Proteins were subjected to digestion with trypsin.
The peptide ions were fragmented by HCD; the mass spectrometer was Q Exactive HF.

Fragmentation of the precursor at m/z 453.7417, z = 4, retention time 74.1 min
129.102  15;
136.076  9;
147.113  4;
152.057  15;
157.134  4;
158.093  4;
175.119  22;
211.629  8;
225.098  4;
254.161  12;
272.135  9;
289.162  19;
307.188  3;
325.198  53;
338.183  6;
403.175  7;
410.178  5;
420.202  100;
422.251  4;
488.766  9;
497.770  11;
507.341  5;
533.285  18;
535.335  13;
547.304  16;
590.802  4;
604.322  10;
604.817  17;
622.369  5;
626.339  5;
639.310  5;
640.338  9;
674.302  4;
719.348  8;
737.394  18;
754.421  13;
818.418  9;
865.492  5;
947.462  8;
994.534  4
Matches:
  RPAPISDKEVDAIMNR, probability 99%
Modifications: none
Elemental formula: C76H130N24O25S
Explained intensity: 82%
Bond coverage: 14 of 15
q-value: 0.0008
Peptide ends: one end was not made by the enzyme
Peaks accounted for:
y1: 175.119
y2: 289.162
y3: 420.202
y4: 533.285
y5: 604.322
y6: 719.348
y7: 818.418
y8: 947.462
y11 2+: 639.310
b2: 254.161
b3: 325.198
b4: 422.251
b4 2+: 211.629
b5: 535.335
b6: 622.369
b7: 737.394
b8: 865.492
b9: 994.534
b9 2+: 497.770
b10 2+: 547.304
b11 2+: 604.817
b12 2+: 640.338
y1-NH3: 158.093
y2-NH3: 272.135
y3-NH3: 403.175
b3-H2O: 307.188
b9-H2O 2+: 488.766
a5: 507.341